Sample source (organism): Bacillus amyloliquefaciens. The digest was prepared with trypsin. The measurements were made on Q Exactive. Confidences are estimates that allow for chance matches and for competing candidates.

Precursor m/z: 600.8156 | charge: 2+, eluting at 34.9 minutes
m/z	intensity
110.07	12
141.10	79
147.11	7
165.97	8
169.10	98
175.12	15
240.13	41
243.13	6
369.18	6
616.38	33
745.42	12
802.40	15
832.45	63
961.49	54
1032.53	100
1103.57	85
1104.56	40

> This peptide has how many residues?
Residues: 11.

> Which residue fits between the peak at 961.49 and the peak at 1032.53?
With a residue mass of 71.04, alanine (A) matches the gap of 71.04.

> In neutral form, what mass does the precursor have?
By the relation M = (m/z − 1.00728) × 2, M is 1199.617 Da.

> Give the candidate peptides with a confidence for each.
PAAESETLLNR
Chance of being right: 0.99
Other possibilities: none

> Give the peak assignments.
141.10 [a2] | 169.10 [b2] | 175.12 [y1] | 240.13 [b3] | 369.18 [b4] | 616.38 [y5] | 745.42 [y6] | 832.45 [y7] | 961.49 [y8] | 1032.53 [y9] | 1103.57 [y10]

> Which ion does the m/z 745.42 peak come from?
m/z 745.42 is labelled y6, which refers to the last 6 residues (ETLLNR), charge 1+.